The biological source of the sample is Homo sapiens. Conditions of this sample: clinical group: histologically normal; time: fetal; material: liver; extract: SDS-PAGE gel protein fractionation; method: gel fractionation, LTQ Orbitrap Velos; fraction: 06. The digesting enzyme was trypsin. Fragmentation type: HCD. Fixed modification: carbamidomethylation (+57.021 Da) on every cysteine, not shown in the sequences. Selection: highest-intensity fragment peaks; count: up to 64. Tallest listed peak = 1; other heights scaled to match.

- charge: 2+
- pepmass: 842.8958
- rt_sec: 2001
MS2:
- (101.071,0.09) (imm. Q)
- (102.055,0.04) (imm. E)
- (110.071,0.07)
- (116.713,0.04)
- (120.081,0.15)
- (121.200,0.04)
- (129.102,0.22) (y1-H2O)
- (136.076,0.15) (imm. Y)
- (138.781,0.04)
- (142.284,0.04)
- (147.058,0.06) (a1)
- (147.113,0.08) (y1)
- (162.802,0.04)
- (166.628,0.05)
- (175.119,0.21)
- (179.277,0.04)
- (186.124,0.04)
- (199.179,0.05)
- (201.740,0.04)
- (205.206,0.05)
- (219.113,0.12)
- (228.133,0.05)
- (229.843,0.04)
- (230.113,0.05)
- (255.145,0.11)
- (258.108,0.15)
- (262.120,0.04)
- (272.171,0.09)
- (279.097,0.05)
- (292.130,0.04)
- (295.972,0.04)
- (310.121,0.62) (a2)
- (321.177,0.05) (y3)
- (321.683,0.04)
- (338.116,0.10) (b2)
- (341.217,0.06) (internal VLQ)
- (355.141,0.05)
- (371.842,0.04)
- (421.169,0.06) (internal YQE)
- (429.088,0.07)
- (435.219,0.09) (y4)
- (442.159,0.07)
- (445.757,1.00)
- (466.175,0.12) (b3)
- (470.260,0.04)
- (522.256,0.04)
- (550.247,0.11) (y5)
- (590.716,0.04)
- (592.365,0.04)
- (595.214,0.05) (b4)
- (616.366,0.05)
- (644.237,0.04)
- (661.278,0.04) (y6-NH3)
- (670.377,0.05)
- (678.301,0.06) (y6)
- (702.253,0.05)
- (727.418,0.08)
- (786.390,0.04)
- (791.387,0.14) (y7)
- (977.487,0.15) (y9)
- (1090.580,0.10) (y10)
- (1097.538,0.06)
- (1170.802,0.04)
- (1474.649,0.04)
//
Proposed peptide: [+43.0058]-MYQEISVLQDNSSK [high, 99%]
Mods: carbamylation on the N-terminus | Chemical formula: C70H113N19O27S | Bond coverage: 10 of 13 | Protein match: Hemogen (HEMGN, Q9BXL5) | Residues: 176-189 | Species: Homo sapiens | Neutral mass: 1683.777 Da | Stretches of unproven order: M1-Y2, S6-V7